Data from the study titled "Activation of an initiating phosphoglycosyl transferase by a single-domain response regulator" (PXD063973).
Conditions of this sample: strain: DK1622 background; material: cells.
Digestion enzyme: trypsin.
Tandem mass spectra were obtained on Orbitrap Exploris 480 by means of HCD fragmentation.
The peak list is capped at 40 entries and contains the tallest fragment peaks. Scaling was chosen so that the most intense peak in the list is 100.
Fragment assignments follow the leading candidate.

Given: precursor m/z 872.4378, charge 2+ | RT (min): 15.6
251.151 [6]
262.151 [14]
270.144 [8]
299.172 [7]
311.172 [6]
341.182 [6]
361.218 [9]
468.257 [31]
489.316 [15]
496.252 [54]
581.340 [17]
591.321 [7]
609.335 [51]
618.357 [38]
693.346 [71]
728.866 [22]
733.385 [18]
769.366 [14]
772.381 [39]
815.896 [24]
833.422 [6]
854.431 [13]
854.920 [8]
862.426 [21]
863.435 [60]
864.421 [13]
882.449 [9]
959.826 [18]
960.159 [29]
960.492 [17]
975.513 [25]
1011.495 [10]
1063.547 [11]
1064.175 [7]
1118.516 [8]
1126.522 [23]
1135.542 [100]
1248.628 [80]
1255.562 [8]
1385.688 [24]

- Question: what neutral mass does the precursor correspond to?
  (m/z − 1.00728) × 2 = 1742.861 Da.

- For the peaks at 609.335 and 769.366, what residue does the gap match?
  It works out to 160.031, which fits cysteine (C) with carbamidomethylation (residue mass 160.031).

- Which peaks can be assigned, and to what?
  int HL = 251.151; y2 = 262.151; b3-H2O = 270.144; b4-H2O = 341.182; y3 = 361.218; a5 = 468.257; y4 = 489.316; b5 = 496.252; a6 = 581.340; b6-H2O = 591.321; b6 = 609.335; y5 = 618.357; y11++ = 693.346; y12++ = 728.866; y6 = 733.385; b7 = 769.366; y13++ = 772.381; y14++ = 815.896; y7 = 862.426; precursor-H2O++ = 863.435; b8 = 882.449; y8 = 975.513; b9 = 1011.495; y9-NH3 = 1118.516; b10 = 1126.522; y9 = 1135.542; y10 = 1248.628; b11 = 1255.562; y11 = 1385.688

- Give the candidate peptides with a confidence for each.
  1) LSSAHLC(cam)LEDEKVSR [99%]

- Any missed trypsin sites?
  1, on the C-terminal side of K12.

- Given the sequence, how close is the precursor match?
  Referenced to the computed m/z of 872.4383, the error is -0.6 ppm.